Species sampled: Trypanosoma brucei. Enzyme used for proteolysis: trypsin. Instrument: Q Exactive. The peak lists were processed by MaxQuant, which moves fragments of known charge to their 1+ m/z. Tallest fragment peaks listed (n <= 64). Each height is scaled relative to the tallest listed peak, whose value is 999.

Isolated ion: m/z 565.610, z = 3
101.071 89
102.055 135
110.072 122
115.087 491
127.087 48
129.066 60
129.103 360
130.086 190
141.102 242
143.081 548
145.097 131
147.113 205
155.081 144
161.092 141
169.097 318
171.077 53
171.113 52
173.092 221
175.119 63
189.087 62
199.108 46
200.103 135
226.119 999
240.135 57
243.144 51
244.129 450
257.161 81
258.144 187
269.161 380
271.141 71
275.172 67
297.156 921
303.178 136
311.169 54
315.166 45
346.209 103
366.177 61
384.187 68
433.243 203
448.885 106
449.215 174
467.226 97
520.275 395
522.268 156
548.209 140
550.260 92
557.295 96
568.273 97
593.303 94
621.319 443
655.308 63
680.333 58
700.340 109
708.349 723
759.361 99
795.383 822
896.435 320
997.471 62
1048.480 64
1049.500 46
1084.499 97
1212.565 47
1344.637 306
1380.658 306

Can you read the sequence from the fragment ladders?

The precursor sits at m/z 565.610 with charge 3+, so the neutral mass is 1693.808 Da.

y series, C-terminal end first, starting from the mass of water plus a proton (19.018):
y1 147.113: +128.095 = K
y2 275.172: +128.059 = Q
y3 346.209: +71.037 = A
y4 433.243: +87.034 = S
y5 520.275: +87.032 = S
y6 621.319: +101.044 = T
y7 708.349: +87.030 = S
y8 795.383: +87.034 = S
y9 896.435: +101.052 = T
y10 997.471: +101.036 = T
y11 1084.499: +87.028 = S
y? 1212.565: +128.066 = a gap consistent with Q, or A + G
y? 1380.658: +168.093 = a gap consistent with A + P
MH+ - last y ion: 314.16 = a gap consistent with K + W, or Q + W

b ladder (N-terminus first), start = proton (1.007):
b2 143.081: +142.074 = a mass that would fit A + A
b3 244.129: +101.048 = T
b4 315.166: +71.037 = A

From these steps alone: [142.074]TA[168.093][128.066]STTSSTSSAQK.

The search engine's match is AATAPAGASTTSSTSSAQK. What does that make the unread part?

AA accounts for the 142.074 gap (calc. 142.074).
PA accounts for the 168.093 gap (calc. 168.090).
GA accounts for the 128.066 gap (calc. 128.059).
Total: 1693.812 Da calculated, 1693.808 Da from the precursor.

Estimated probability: 99%
Peak annotations: 147.11 (y1 +K); 275.17 (y2 +Q); 346.21 (y3 +A); 433.24 (y4 +S); 520.28 (y5 +S); 621.32 (y6 +T); 311.17 (y6 2+); 708.35 (y7 +S); 795.38 (y8 +S); 896.44 (y9 +T); 997.47 (y10 +T); 1084.50 (y11 +S); 1212.57 (y13 +GA); 1380.66 (y15 +PA); 143.08 (b2 +AA); 244.13 (b3 +T); 315.17 (b4 +A); 129.10 (y1-H2O); 130.09 (y1-NH3); 257.16 (y2-H2O); 258.14 (y2-NH3); 226.12 (b3-H2O); 297.16 (b4-H2O); 522.27 (b7-H2O); 593.30 (b8-H2O); 680.33 (b9-H2O); 115.09 (a2); 129.07 (internal AG); 141.10 (internal AP-CO); 145.10 (internal AT-CO); 155.08 (internal AT-H2O); 161.09 (internal ST-CO); 169.10 (internal AP); 171.08 (internal ST-H2O); 173.09 (internal AT); 189.09 (internal ST); 200.10 (internal AQ); 240.14 (internal APA); 384.19 (internal PAGAS); 101.07 (immonium Q)